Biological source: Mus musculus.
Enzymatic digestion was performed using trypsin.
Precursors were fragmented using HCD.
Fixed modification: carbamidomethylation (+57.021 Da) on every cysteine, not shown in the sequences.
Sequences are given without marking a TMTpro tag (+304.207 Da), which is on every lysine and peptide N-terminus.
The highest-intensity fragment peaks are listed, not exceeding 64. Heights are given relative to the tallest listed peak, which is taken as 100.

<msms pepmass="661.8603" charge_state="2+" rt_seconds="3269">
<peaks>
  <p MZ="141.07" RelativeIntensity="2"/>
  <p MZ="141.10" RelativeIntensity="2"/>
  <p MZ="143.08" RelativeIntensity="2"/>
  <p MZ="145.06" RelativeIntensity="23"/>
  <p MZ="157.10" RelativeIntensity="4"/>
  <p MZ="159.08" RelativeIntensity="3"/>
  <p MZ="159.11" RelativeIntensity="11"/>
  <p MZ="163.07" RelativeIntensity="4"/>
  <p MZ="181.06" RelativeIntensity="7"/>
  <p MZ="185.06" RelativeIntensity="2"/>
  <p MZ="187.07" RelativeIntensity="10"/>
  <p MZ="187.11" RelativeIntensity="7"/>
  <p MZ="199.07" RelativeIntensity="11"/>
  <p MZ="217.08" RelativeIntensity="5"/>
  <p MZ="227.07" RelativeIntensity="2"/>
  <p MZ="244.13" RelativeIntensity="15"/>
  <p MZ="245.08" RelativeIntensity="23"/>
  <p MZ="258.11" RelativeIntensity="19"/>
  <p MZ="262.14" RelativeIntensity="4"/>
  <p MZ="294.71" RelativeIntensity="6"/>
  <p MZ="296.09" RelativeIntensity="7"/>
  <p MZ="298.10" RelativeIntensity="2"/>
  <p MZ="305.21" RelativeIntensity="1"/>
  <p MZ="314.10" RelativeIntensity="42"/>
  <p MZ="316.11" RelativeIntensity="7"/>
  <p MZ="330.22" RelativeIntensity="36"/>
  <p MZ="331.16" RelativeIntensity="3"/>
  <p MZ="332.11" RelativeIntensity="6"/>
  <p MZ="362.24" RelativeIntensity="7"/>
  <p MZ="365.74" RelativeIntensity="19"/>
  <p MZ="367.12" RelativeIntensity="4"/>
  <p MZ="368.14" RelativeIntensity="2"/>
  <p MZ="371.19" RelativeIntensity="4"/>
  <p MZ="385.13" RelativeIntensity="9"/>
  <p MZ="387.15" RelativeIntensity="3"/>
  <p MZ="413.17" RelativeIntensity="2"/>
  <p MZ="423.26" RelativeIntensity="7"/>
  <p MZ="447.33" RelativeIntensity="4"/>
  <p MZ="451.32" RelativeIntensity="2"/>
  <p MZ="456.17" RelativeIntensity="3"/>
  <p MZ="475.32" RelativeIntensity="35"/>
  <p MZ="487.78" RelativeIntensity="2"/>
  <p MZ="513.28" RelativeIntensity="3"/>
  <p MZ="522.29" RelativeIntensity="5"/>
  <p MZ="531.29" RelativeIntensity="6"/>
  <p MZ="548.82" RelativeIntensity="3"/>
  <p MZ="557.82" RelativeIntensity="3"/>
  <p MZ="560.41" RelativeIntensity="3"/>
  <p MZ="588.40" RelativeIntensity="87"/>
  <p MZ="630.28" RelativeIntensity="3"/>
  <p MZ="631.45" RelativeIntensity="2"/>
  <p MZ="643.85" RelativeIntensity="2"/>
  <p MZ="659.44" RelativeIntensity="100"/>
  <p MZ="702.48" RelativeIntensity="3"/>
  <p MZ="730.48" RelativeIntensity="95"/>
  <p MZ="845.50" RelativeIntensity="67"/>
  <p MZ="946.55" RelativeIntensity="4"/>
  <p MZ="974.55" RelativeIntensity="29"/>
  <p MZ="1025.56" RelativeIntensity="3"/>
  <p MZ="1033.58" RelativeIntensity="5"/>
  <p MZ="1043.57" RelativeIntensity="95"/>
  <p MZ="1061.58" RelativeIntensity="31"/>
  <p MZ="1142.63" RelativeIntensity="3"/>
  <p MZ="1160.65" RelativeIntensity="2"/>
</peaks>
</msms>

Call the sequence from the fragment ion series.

Since the precursor at m/z 661.8603 has charge 2+, its neutral mass is 1321.706 Da.

b ladder, starting at 1.007 for a proton, read from the N-terminus:
b1 362.24: +361.23 = G with the terminal +304.21
b2 475.32: +113.08 = L/I
b3 588.40: +113.08 = L/I
b4 659.44: +71.04 = A
b5 730.48: +71.04 = A
b6 845.50: +115.02 = D
b7 974.55: +129.05 = E
b8 1061.58: +87.03 = S
b9 1160.65: +99.07 = V
Last b ion to MH+ minus water: 144.05 = a gap, perhaps G + S

Together the steps give GLLAADESV{144.05}, with each open stretch written as its mass. L stands for leucine or isoleucine, which have the same mass.

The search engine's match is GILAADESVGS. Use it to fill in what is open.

GS weighs 144.053, for the gap of 144.05.
Calculated mass 1321.705 Da; observed 1321.706 Da.

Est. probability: 99%
Peak assignments:
659.44  b4
730.48  b5
1043.57  b8-H2O
588.40  b3
845.50  b6
314.10  internal-DES-H2O
475.32  b2
1061.58  b8
974.55  b7
145.06  y2-H2O
245.08  internal-DE
258.11  internal-AAD
244.13  y3-H2O
159.11  internal-SV-CO
199.07  internal-ES-H2O
187.07  internal-AD
187.11  internal-SV
362.24  b1
316.11  internal-ADE
332.11  internal-DES
217.08  internal-ES
1033.58  a8
157.10  internal-VG
371.19  internal-LAAD
447.33  a2
163.07  y2
262.14  y3
946.55  a7
1142.63  b9-H2O
560.41  a3
331.16  y4-H2O
387.15  internal-AADE
159.08  internal-AD-CO
702.48  a5
1160.65  b9
143.08  internal-AA
227.07  internal-DE-H2O
298.10  internal-ADE-H2O
631.45  a4
305.21  cleaved tag